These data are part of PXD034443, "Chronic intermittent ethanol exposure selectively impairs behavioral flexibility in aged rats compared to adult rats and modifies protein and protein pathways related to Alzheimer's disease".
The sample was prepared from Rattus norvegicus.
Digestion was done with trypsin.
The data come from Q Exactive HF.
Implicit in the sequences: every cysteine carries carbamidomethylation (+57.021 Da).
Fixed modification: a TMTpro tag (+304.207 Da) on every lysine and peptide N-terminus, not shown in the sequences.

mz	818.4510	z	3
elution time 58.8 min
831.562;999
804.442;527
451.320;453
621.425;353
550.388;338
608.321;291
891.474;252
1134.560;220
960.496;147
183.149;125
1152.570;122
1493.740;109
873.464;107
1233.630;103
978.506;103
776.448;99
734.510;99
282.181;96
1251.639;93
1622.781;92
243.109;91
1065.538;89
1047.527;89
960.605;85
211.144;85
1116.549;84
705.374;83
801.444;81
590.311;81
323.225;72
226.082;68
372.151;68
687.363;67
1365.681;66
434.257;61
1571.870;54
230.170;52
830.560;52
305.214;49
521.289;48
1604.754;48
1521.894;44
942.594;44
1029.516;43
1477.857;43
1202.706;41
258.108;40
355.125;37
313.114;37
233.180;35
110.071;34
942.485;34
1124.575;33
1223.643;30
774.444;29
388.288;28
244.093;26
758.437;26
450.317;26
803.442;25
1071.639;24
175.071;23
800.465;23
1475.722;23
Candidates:
#1 ESSPVSSSSVNQEPLAVK (confidence 0.99)
Formula: C93[13C]14H179N23[15N]4O37
Calculated mass: 2452.3306 Da
Matched intensity: 86%
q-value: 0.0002
From protein: DmX-like protein 1 (Dmxl1, A0A8I5ZU67)
Protein positions: 2432-2449
Protein's organism: Rattus norvegicus
Labelled peaks: 175.071: SS internal, 183.149: PL-CO internal, 211.144: PL internal, 243.109: NQ internal, 258.108: QE internal, 282.181: PLA internal, 305.214: cleaved tag, 372.151: NQE internal, 434.257: b1, 451.320: y1, 521.289: b2, 550.388: y2, 590.311: b3-H2O, 608.321: b3, 621.425: y3, 687.363: b4-H2O, 705.374: b4, 734.510: y4, 776.448: a5, 804.442: b5, 831.562: y5, 873.464: b6-H2O, 891.474: b6, 942.594: y6-H2O, 960.496: b7-H2O, 960.605: y6, 978.506: b7, 1047.527: b8-H2O, 1065.538: b8, 1071.639: y7-NH3, 1124.575: a9, 1134.560: b9-H2O, 1152.570: b9, 1202.706: y8, 1223.643: a10, 1233.630: b10-H2O, 1251.639: b10, 1365.681: b11, 1475.722: b12-H2O, 1493.740: b12, 1622.781: b13